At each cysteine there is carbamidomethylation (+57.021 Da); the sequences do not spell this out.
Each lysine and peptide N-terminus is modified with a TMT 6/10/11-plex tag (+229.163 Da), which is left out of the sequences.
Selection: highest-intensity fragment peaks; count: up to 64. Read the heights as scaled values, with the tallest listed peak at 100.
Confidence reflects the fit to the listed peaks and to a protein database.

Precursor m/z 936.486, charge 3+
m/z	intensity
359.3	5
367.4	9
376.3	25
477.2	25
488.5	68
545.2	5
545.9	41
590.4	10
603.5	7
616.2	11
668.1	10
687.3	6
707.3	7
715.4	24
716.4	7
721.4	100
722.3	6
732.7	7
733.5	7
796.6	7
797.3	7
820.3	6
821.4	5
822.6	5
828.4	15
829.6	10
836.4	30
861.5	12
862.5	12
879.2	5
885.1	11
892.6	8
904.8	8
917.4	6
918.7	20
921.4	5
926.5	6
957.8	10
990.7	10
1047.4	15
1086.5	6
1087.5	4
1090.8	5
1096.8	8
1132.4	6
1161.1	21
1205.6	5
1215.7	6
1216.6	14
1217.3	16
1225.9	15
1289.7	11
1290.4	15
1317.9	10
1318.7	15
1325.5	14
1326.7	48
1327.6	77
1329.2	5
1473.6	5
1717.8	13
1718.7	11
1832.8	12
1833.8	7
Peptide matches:
1) EEGAVLEEEEEEDDIEKK (prob. 99%)
Molecular formula: C111[13C]12H198N23[15N]3O47
Calculated monoisotopic mass: 2806.4216 Da
Explained intensity: 48%
Measured neutral mass: 2806.436 Da
Stretches of unproven order: E1-E2
Assignments:
y1: 376.3
y2: 733.5
y2^2: 367.4
y3: 862.5
y4^2: 488.5
y5: 1090.8
y5^2: 545.9
y6: 1205.6
y6^2: 603.5
y7^2: 668.1
y8^2: 732.7
y9^2: 797.3
y10^2: 861.5
y12^2: 990.7
y13^2: 1047.4
y14^2: 1096.8
y15^2: 1132.4
y16^2: 1161.1
b3: 545.2
b4: 616.2
b5: 715.4
b6: 828.4
b8: 1086.5
b9: 1215.7
b11: 1473.6
b13: 1717.8
b14: 1832.8
b10-18: 1326.7
b5 13C: 716.4
b8 13C: 1087.5
b13 13C: 1718.7
b14 13C: 1833.8

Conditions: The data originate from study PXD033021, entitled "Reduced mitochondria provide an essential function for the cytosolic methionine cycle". Sample species: Paratrimastix pyriformis. Conditions of this sample: material: cells; tmt channels: differential centrifugation subcellular fractions (LOPIT). Proteolysis was carried out with trypsin. Instrument: Orbitrap Fusion, CID. Expect fragment mass errors of up to 0.5 m/z.